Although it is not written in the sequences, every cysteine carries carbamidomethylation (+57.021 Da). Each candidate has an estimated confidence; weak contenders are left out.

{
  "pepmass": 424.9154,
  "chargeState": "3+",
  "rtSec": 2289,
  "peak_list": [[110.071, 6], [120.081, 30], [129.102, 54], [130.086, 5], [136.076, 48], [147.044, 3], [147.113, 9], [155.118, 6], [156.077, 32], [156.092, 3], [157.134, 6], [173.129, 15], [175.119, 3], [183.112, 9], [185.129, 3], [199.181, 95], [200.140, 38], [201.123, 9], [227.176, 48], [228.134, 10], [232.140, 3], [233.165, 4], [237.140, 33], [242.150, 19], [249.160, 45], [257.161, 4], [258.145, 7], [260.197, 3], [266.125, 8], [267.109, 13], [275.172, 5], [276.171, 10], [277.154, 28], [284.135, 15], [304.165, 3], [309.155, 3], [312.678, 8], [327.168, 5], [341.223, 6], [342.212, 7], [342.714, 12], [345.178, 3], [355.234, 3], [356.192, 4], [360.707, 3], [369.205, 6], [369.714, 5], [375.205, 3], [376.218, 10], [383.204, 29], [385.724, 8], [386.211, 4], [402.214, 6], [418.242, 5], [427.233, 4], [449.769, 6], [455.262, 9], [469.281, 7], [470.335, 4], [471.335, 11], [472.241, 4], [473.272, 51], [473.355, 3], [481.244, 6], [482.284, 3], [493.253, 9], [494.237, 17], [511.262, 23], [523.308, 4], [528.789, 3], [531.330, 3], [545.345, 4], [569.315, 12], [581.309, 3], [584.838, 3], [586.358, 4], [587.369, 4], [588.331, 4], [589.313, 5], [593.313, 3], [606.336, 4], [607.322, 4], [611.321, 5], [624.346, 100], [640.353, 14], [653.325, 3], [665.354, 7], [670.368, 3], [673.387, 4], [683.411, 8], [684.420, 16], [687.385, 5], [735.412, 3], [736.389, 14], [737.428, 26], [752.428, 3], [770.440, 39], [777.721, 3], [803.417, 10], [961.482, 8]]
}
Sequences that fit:
* NLFKPSLPTQK: confident
Modified residues: none
Theoretical neutral mass: 1271.7238 Da
Precursor mass error: +0.5 ppm
Share of listed intensity explained: 28%
Backbone bonds with an ion: 9 of 10
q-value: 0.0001
Source protein: GDH/6PGL endoplasmic bifunctional protein (H6pd, Q8CFX1)
Location: 414-424
Protein's organism: Mus musculus
Precursor neutral mass: 1271.724 Da
Order taken from the database: N1-L2
Identified fragments: 147.113 = y(1)+, 275.172 = y(2)+, 376.218 = y(3)+, 473.272 = y(4)+, 237.140 = y(4)++, 586.358 = y(5)+, 673.387 = y(6)+, 770.440 = y(7)+, 385.724 = y(7)++, 449.769 = y(8)++, 523.308 = y(9)++, 228.134 = b(2)+, 375.205 = b(3)+, 687.385 = b(6)+, 129.102 = y(1)-H2O+, 130.086 = y(1)-NH3+, 257.161 = y(2)-H2O+, 258.145 = y(2)-NH3+, 455.262 = y(4)-H2O+, 752.428 = y(7)-H2O+, 200.140 = a(2)+, 309.155 = int(PTQ-H2O), 327.168 = int(PTQ), 120.081 = immonium F
Another precursor seems to contribute: LSLGTYASLHGR (3+, m/z 425.57): 175.119 = y(1)+, 201.123 = b(2)+, 232.140 = y(2)+, 482.284 = y(4)+, 569.315 = y(5)+, 640.353 = y(6)+, 803.417 = y(7)+, 961.482 = y(9)+

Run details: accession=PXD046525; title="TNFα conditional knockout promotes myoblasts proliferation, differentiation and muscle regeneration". The material is from Mus musculus. Protein digestion was performed with trypsin. The mass spectrometer used was Orbitrap Exploris 480, with HCD as the fragmentation method.